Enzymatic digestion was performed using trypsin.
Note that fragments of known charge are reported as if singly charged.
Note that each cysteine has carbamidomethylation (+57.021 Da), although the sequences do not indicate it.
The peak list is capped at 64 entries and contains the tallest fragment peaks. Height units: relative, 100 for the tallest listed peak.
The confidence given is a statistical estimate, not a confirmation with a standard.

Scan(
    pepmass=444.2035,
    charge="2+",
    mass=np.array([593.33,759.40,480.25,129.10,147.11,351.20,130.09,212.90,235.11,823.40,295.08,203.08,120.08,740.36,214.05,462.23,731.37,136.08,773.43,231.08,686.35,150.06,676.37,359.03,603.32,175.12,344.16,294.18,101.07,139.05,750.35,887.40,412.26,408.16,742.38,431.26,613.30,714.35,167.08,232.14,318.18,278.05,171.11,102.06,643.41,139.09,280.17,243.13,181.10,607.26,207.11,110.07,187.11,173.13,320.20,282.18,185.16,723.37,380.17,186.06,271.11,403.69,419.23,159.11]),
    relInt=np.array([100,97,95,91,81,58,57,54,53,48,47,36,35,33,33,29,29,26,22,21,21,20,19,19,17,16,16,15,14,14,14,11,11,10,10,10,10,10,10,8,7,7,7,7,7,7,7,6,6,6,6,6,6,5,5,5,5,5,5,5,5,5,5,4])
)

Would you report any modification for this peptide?
Yes. Present: oxidation on M1 and oxidation on M2.

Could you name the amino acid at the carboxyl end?
That is lysine (K).

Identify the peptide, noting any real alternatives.
1) M[Oxidation]M[Oxidation]IEGFK (confidence 99%)

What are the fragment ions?
imm(E)	102.06
imm(F)	120.08
y1-18	129.10
y1-17	130.09
y1	147.11
b2-64	231.08
y2	294.18
b2	295.08
b3-64	344.16
y3	351.20
a3	380.17
b3	408.16
y4-18	462.23
y4	480.25
y5	593.33
y6-64	676.37
y6	740.36
parent	887.40

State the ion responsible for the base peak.
The peak at m/z 593.33 is the ion y5, which here means the last 5 residues (IEGFK), charge 1+.

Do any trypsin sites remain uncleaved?
No, none.

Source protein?
glycerate dehydrogenase (LOC104231464, A0A1U7X7A4, Nicotiana sylvestris), residues 183 to 189 (shared; other genes: 2).

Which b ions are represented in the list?
b2 and b3.